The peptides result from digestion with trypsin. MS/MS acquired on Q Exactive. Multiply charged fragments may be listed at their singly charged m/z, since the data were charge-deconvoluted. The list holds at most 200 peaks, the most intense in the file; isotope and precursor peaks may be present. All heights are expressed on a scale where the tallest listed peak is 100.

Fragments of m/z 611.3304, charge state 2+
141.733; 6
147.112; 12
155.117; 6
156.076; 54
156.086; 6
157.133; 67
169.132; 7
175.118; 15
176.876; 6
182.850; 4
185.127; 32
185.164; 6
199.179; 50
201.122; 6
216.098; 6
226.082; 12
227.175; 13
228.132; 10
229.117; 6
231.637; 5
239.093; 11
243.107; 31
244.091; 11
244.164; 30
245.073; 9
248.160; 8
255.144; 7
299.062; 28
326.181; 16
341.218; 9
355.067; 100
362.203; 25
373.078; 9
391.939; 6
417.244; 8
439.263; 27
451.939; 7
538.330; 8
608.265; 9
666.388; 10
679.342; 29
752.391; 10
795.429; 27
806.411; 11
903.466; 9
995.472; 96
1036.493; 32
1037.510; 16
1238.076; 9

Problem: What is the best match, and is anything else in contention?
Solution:
1. ALNQEQVIAVH (confidence 0.99)

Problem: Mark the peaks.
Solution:
* 156.076 = y1
* 157.133 = a2
* 185.127 = b2
* 255.144 = y2
* 326.181 = y3
* 341.218 = internal QVI
* 439.263 = y4
* 538.330 = y5
* 666.388 = y6
* 795.429 = y7

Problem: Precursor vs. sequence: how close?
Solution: The deviation from the calculated m/z of 611.3329 is -4.2 ppm.

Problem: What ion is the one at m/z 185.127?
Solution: It is b2 at m/z 185.127: the first 2 residues (AL), charge 1+.

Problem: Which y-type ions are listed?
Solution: y1, y2, y3, y4, y5, y6 and y7.